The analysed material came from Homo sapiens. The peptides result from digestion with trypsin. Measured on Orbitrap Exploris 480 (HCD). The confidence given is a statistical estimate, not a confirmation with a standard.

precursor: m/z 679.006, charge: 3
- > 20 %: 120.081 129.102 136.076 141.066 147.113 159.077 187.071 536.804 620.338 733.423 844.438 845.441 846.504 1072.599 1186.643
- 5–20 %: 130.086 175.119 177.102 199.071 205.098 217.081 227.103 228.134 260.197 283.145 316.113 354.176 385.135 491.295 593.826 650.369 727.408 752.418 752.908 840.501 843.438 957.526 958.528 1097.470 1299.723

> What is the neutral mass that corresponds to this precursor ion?
First m/z − 1.00728, then × 3: 2033.996 Da.

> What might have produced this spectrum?
GEESEGFLNPELLETSRK - 99%

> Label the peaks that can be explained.
147.11 → y1 +K
491.30 → y4 +TSR
620.34 → y5 +E
733.42 → y6 +L
846.50 → y7 +L
1072.60 → y9 +PE
536.80 → y9++
1186.64 → y10 +N
593.83 → y10++
1299.72 → y11 +L
650.37 → y11++
752.42 → y13++ +GF
187.07 → b2 +GE
316.11 → b3 +E
129.10 → y1-H2O
130.09 → y1-NH3
958.53 → y8-NH3
385.14 → b4-H2O
159.08 → a2
177.10 → internal-GF-CO
199.07 → internal-ES-H2O
205.10 → internal-GF
217.08 → internal-ES
227.10 → internal-PE
228.13 → internal-LN
120.08 → imm. F

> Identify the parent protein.
E3 ubiquitin-protein ligase RBBP6 (RBBP6, Q7Z6E9), residues 942 to 959.

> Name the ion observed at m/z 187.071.
Ion b2 is the peak at m/z 187.071: the first 2 residues (GE), charge 1+.

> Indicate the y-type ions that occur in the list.
y1, y4, y5, y6, y7, y9, y10, y11 and y13.